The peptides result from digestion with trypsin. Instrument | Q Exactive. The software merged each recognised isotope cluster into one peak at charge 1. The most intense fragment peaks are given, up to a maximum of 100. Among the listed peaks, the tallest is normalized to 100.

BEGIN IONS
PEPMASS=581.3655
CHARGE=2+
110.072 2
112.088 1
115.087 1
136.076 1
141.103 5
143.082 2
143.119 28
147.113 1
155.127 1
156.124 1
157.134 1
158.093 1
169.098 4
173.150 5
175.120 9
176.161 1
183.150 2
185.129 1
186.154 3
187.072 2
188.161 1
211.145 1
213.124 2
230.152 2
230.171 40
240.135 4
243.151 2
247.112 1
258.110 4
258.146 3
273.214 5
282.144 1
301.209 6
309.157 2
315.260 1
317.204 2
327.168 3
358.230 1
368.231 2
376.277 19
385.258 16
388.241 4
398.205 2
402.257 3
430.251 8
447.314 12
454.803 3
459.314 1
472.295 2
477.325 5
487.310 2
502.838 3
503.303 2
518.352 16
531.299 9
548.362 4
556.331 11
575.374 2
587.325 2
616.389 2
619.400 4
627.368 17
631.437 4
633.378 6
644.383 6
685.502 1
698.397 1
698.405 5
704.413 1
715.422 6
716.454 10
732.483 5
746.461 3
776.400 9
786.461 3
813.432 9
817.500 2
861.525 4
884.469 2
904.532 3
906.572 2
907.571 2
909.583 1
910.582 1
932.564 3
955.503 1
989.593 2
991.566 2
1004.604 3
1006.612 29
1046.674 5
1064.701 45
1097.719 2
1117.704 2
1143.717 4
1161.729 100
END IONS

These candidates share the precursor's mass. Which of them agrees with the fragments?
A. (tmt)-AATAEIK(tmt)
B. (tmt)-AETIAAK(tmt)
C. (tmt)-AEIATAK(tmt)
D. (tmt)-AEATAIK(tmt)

The peptide is (tmt)-AETIAAK(tmt) (B). Matched ions (b and y): 4 for A, 12 for B, 10 for C and 6 for D.

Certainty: 99%
Assigned peaks:
* 230.171 = intact tag
* 273.214 = a(1)
* 301.209 = b(1)
* 358.230 = y(5)-NH3 2+
* 376.277 = y(1)
* 402.257 = a(2)
* 430.251 = b(2)
* 447.314 = y(2)
* 503.303 = a(3)
* 518.352 = y(3)
* 531.299 = b(3)
* 616.389 = a(4)
* 631.437 = y(4)
* 644.383 = b(4)
* 715.422 = b(5)
* 732.483 = y(5)
* 786.461 = b(6)
* 861.525 = y(6)
* 1161.729 = precursor